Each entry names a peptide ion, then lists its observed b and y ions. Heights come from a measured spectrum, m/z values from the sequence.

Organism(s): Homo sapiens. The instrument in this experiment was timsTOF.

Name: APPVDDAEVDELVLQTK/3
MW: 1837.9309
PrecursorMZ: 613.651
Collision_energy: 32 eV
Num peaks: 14
294.689 33 y5(2+)
376.219 35 y3
489.303 73 y4
588.372 21 y5
595.272 13 b6
666.309 35 b7
701.456 100 y6
795.352 71 b8
830.498 32 y7
894.420 19 b9
945.525 37 y8
1009.447 12 b10
1044.594 22 y9
1138.490 30 b11

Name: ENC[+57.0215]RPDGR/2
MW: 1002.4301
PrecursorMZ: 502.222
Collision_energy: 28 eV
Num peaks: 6
232.140 100 y2
404.123 47 b3
444.220 96 y4
560.225 46 b4
772.304 64 b6
829.326 53 b7

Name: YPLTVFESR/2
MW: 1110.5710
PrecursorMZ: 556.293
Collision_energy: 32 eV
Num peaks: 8
262.151 78 y2
391.194 37 y3
538.262 54 y4
574.324 25 b5
637.330 27 y5
738.378 100 y6
851.462 74 y7
948.515 33 y8

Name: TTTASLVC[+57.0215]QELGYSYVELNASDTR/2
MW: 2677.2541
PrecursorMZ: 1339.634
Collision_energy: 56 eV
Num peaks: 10
462.219 37 b5
478.226 83 y4
575.304 71 b6
663.306 100 y6
776.390 14 y7
905.432 73 y8
962.461 93 b9
1004.501 13 y9
1254.596 56 y11
1474.681 49 y13

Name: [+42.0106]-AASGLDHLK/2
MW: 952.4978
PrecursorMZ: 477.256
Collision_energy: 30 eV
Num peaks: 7
397.256 52 y3
512.283 70 y4
557.257 30 b6
625.367 49 y5
682.388 74 y6
769.420 100 y7
840.457 77 y8

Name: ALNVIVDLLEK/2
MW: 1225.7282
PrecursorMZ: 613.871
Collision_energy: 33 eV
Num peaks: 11
299.171 100 b3
389.239 59 y3
398.240 50 b4
502.324 38 y4
511.324 32 b5
617.350 48 y5
716.419 63 y6
725.419 47 b7
829.503 97 y7
928.571 20 y8
1042.614 53 y9

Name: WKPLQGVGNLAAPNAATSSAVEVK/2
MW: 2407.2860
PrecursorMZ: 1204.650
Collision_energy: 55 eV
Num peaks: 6
545.329 84 y5
653.377 100 b5
719.393 10 y7
809.467 55 b7
1093.615 33 b10
1173.611 28 y12

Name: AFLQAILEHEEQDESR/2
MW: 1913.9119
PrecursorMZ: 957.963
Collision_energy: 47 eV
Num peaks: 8
531.293 69 b5
644.377 78 b6
763.322 79 y6
886.503 100 b8
892.364 9 y7
1029.423 41 y8
1158.466 48 y9
1271.550 30 y10

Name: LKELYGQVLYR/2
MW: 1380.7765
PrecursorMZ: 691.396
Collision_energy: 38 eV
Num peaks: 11
371.229 100 b3
451.266 67 y3
550.335 54 y4
647.376 28 b5
704.398 62 b6
735.415 52 y6
898.478 66 y7
931.525 47 b8
1011.562 66 y8
1140.605 51 y9
1268.700 32 y10

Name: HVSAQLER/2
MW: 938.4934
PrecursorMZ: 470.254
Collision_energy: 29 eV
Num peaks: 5
324.167 100 b3
523.262 99 b5
616.341 100 y5
703.373 83 y6
802.442 94 y7

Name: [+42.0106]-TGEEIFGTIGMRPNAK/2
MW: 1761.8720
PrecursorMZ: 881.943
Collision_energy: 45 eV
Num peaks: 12
332.193 42 y3
429.246 71 y4
585.347 70 y5
716.387 76 y6
773.409 100 y7
886.493 56 y8
987.540 58 y9
1044.562 26 y10
1191.630 61 y11
1304.714 45 y12
1334.641 41 b12
1433.757 50 y13